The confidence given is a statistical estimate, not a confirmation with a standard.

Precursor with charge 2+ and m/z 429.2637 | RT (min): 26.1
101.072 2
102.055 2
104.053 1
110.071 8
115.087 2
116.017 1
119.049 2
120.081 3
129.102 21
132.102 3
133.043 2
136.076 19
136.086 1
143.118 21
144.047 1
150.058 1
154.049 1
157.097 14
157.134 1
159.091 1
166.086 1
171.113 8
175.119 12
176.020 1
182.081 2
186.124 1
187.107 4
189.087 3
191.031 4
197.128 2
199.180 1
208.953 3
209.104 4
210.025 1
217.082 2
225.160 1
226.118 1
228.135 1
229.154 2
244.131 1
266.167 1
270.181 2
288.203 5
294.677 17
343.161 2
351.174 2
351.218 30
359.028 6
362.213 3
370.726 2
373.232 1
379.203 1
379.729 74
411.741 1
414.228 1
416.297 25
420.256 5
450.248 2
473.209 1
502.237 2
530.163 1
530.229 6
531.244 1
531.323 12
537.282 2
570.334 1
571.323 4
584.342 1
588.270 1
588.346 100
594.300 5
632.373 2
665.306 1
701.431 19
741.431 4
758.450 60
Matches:
1) VGIGDKIR	confident, 99%
PTMs: none
Monoisotopic mass: 856.5131 Da
Explained intensity: 78%
Cleavages seen: 7 of 7
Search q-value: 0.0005
From protein: ATP synthase F(1) complex subunit gamma, mitochondrial (ATP5F1C, P36542)
Residues: 131-138
Taxon: Homo sapiens
Termini: one end was not made by the enzyme
Order not fixed by the main ion series: none
Fragment ions:
129.102: a2+
143.118: internal GI-CO
157.097: b2+
171.113: internal GI
175.119: y1+
228.135: internal GIG
244.131: internal DK
266.167: y4++
270.181: b3+
288.203: y2+
294.677: y5++
343.161: internal GIGD
351.218: y6++
370.726: y7-H2O++
379.729: y7++
416.297: y3+
420.256: precursor-H2O++
531.323: y4+
571.323: y5-NH3+
588.346: y5+
701.431: y6+
741.431: y7-NH3+
758.450: y7+

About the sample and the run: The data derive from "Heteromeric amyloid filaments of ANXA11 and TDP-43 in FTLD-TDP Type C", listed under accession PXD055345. The material is from Homo sapiens. Conditions of this sample: material: prefrontal cortex, sarkosyl-insoluble filament extract; clinical group: FTLD-TDP type C; extract: sarkosyl-insoluble, chymotrypsin digest; fraction: 2. Proteolytic enzyme: chymotrypsin. Note that the data were acquired on Q Exactive Plus with HCD fragmentation.